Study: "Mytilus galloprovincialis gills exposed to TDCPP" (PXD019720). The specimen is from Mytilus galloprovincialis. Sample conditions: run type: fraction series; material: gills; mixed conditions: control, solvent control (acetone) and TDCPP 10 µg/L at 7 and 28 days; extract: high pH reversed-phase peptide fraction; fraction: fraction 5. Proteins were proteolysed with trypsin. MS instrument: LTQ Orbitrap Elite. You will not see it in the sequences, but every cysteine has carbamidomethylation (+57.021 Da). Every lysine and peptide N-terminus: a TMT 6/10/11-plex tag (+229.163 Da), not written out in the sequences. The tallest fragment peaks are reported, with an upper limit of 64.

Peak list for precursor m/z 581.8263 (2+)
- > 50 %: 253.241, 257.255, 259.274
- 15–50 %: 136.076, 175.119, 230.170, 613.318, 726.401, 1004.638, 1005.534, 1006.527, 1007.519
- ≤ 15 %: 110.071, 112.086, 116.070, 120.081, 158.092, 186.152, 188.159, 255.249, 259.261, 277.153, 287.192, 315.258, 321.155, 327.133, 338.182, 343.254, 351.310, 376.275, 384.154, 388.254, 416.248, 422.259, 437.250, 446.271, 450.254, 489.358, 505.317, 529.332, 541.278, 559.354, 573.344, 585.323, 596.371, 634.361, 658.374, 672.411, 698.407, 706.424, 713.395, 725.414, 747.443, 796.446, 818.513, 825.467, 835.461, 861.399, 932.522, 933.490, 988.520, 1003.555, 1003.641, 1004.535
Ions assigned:
ion	m/z
immonium R-NH3	112.086
immonium Y	136.076
y1-NH3	158.092
y1	175.119
tag ion	230.170
b1	287.192
y2-NH3	321.155
y2	338.182
a2	422.259
y3	437.250
b2	450.254
a3	585.323
b3	613.318
a4	698.407
y5	713.395
b4	726.401
b5	825.467
Peptide call: GYYLVYR (confidence 99%)
Chemical formula: C54[13C]4H84N11[15N]O13
Error: -0.4 ppm
Matched intensity: 32%
Cleavages seen: 6 of 6
Measured neutral mass: 1161.638 Da